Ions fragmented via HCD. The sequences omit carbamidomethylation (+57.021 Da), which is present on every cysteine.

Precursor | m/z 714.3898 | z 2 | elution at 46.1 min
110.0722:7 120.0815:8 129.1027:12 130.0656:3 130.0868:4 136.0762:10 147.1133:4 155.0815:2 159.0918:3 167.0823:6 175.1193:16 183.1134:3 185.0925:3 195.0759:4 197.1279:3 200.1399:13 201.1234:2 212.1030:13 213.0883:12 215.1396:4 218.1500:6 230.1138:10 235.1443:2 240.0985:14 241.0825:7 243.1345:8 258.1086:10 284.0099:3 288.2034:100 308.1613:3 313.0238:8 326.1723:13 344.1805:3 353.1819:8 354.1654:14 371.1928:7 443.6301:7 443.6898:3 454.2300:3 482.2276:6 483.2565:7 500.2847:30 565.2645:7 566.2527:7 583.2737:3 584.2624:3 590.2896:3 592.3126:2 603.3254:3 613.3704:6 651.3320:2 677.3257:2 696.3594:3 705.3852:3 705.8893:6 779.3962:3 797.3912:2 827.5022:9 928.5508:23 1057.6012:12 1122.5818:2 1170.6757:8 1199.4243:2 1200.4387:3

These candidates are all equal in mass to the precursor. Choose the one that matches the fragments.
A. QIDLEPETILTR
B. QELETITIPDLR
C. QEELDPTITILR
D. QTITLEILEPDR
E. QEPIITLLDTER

Choice B, QELETITIPDLR. The number of matched b and y ions is 2 for A, 10 for B, 5 for C, 2 for D and 3 for E.

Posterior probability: 99%
Annotation: {"y1": 175.12, "int PD-CO": 185.09, "int TI-H2O": 197.13, "int PD": 213.09, "int TI": 215.14, "a2": 230.11, "b2-H2O": 240.10, "b2-NH3": 241.08, "int EL": 243.13, "b2": 258.11, "y2": 288.20, "int IPD": 326.17, "int LET": 344.18, "b3-H2O": 353.18, "b3-NH3": 354.17, "b3": 371.19, "b4-H2O": 482.23, "y4-NH3": 483.26, "y4": 500.28, "b5-H2O": 583.27, "b5-NH3": 584.26, "y5": 613.37, "b6-H2O": 696.36, "p-H2O^2": 705.39, "y7": 827.50, "y8": 928.55, "y9": 1057.60, "b10-H2O": 1122.58, "y10": 1170.68}